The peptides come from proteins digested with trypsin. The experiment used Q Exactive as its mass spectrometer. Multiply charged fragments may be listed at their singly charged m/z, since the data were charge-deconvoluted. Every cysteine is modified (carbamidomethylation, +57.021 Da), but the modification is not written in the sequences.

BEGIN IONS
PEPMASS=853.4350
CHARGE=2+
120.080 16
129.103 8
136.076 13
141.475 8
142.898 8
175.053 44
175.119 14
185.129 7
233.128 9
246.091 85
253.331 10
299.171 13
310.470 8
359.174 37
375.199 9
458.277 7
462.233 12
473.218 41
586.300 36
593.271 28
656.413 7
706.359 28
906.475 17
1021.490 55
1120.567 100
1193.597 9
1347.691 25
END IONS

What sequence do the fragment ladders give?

Since the precursor at m/z 853.4350 has charge 2+, its neutral mass is 1704.855 Da.

The y ladder begins at 19.018 (water plus a proton) and is read from the C-terminus:
y1 175.119: +156.101 = R
y3 375.199: +200.080 = a gap that could be A + E
y4 462.233: +87.034 = S
y5 593.271: +131.038 = M
y6 706.359: +113.088 = L/I
y8 906.475: +200.116 = a gap that could be L/I + S, or T + V
y9 1021.490: +115.015 = D
y10 1120.567: +99.077 = V
y12 1347.691: +227.124 = a gap that could be A + R, or L/I + N, or Q + V
Last y ion to whole peptide (MH+): 358.17 = a gap, left open

The b-ion series, read from the N-terminus, with a start of 1.007 (one proton):
b? 175.053: +174.046 = possibly S + S
b? 246.091: +71.038 = A
b? 359.174: +113.083 = L/I
b? 473.218: +114.044 = N
b? 586.300: +113.082 = L/I

Partial sequence: {174.046}ALNLVD{200.116}LMS{200.080}R. Any L could be I.

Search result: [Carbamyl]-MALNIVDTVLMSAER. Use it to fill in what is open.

174.046 = [Carbamyl]-M (calculated 174.046)
200.116 = TV (calculated 200.116)
200.080 = AE (calculated 200.080)
Its calculated mass is 1704.854 Da, and the precursor gives 1704.855.

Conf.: 90%
Explained peaks: 175.119 -> y(1), 375.199 -> y(3), 462.233 -> y(4), 593.271 -> y(5), 706.359 -> y(6), 906.475 -> y(8), 1021.490 -> y(9), 1120.567 -> y(10), 1347.691 -> y(12), 175.053 -> b(1), 246.091 -> b(2), 359.174 -> b(3), 473.218 -> b(4), 586.300 -> b(5), 185.129 -> int(AL), 299.171 -> int(ALN)